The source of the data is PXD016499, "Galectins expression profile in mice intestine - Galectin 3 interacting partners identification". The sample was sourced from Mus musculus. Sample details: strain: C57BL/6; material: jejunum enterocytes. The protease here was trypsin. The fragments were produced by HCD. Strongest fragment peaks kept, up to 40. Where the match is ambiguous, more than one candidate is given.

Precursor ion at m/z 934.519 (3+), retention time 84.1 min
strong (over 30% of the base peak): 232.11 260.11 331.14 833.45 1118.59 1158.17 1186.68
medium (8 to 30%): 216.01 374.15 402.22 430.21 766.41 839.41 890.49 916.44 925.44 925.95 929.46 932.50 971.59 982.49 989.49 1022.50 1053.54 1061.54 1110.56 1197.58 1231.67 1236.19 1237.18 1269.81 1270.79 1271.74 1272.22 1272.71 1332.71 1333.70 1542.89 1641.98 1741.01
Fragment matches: y11 = 1269.81, y13 +C[+57.0215]I = 1542.89, y14 +V = 1641.98, y15 +V = 1741.01, y21++ = 1158.17, y22++ +G = 1186.68, y23++ +V = 1236.19, y24++ +A = 1271.74, b2 +C[+57.0215]V = 260.11, b3 +A = 331.14, b4 +V = 430.21, a2 = 232.11, a4 = 402.22
Suggested sequence: C[+57.0215]VAVGPGGYTVVVC[+57.0215]IGQIVLLKDQKK
Certainty: 0.90
Chemical formula: C125H213N33O35S2; Backbone bonds with an ion: 8 of 25; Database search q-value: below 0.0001; From protein: WD repeat-containing protein 1 (Wdr1, O88342); Position in protein: 412-437; Order taken from the database: C1-V2, P6-V11, C14-I15, G16-K26